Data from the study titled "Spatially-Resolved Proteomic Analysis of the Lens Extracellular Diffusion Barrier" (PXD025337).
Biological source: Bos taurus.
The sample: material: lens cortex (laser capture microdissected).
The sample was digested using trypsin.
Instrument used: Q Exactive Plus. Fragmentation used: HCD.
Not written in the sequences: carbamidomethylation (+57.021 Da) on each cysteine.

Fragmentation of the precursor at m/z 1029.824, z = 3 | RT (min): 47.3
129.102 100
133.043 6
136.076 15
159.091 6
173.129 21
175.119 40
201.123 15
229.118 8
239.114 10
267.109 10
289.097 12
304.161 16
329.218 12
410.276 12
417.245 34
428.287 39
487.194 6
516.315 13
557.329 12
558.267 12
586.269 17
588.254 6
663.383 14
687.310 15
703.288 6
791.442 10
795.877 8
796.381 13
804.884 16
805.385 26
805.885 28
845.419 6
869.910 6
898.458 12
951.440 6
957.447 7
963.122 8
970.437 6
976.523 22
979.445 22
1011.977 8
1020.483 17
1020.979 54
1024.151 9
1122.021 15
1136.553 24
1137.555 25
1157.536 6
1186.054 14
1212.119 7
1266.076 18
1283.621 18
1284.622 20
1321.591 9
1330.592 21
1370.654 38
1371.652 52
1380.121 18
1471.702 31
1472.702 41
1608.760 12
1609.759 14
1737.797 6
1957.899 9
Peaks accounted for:
  175.119 y1 +R
  304.161 y2 +E
  417.245 y3 +L
  516.315 y4 +V
  663.383 y5 +F
  791.442 y6 +Q
  976.523 y8 +GQ
  1136.553 y9 +C
  1283.621 y10 +F
  1370.654 y11 +S
  1471.702 y12 +T
  1608.760 y13 +H
  804.884 y13++
  1737.797 y14 +E
  1957.899 y16 +GY
  979.445 y16++
  1122.021 y18++ +WV
  1157.536 y19++ +A
  1186.054 y20++ +G
  1266.076 y21++ +C
  1330.592 y22++ +E
  1380.121 y23++ +V
  201.123 b2 +SL
  329.218 b3 +K
  428.287 b4 +V
  557.329 b5 +E
  845.419 b8 +CGA
  795.877 y13-H2O++
  970.437 y16-H2O++
  1321.591 y22-H2O++
  410.276 b4-H2O
  173.129 a2
  1024.151 prec-NH3+++
  229.118 int(VE)
  239.114 int(HT)
  267.109 int(EH)
  289.097 int(CGA)
  487.194 int(GYEH)
  133.043 imm C(cam)
  136.076 imm Y
  159.091 imm W
  796.381 y13-H2O++ M+1
  805.385 y13++ M+1
  805.885 y13++ M+2
  1137.555 y9 M+1
  1284.622 y10 M+1
  1371.652 y11 M+1
  1472.702 y12 M+1
  1609.759 y13 M+1
Hits:
* SLKVECGAWVGYEHTSFCGQQFVLER: confident, 99%
Theoretical neutral mass: 3086.4379 Da; Bond coverage: 21 of 25; Organism: Bos taurus; Neutral mass: 3086.450 Da; Residues the ladder does not order: S1-L2, W9-V10, G11-Y12, G19-Q20